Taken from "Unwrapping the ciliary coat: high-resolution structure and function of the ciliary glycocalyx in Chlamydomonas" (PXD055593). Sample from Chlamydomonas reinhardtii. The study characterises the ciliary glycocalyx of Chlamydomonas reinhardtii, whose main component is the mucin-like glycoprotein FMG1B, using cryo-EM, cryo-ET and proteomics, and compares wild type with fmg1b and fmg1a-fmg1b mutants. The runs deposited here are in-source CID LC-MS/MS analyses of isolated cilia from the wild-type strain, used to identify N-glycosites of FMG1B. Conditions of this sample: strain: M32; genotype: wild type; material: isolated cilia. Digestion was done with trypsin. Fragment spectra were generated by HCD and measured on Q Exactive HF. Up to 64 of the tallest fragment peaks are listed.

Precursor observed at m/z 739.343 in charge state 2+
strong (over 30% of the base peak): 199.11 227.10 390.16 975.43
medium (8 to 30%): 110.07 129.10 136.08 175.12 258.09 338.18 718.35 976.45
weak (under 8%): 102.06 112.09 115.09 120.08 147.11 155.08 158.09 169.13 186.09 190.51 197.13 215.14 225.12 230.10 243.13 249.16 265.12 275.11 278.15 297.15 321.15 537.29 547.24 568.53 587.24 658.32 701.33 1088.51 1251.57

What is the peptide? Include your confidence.
PEYLPC[Carbamidomethyl]PGPEYR (very strong, 99%)

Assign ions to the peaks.
102.06  imm(E)
112.09  imm(R-NH3)
136.08  imm(Y)
155.08  internal PG
158.09  y(1)-NH3
175.12  y(1)
199.11  a(2)
227.10  b(2)
230.10  internal PC[Carbamidomethyl]-CO
258.09  internal PC[Carbamidomethyl]
321.15  y(2)-NH3
338.18  y(2)
390.16  b(3)
547.24  y(4)-NH3
701.33  y(6)-NH3
718.35  y(6)
975.43  y(8)
1088.51  y(9)
1251.57  y(10)